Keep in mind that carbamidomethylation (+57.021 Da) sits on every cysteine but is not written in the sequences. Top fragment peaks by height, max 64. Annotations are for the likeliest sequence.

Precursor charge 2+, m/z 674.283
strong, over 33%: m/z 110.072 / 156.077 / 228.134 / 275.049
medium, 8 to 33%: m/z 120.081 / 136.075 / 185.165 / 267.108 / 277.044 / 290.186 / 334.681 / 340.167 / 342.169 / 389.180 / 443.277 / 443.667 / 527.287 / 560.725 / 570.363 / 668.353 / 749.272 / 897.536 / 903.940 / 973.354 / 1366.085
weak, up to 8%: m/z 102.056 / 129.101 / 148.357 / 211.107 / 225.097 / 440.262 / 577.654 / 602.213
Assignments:
102.06  imm. E
110.07  imm. H
120.08  imm. F
136.08  imm. Y
156.08  y1+
211.11  b2-NH3+
225.10  int SH
228.13  b2+
267.11  y2-H2O+
443.67  y7++
560.73  y9++
749.27  y6+
973.35  y8+
Peptide: LNFSHGDYEEH (0.99)
Mods: none | Calculated mass: 1346.5527 Da | Matched intensity: 49% | Cleavages seen: 5 of 10 | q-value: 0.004 | Measured neutral mass: 1346.551 Da | Termini: one end was not made by the enzyme | Residues the ladder does not order: L1-N2, G6-E10

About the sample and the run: Peptides were produced with trypsin as the protease. Peptides were fragmented with HCD and the spectra were recorded on Q Exactive HF.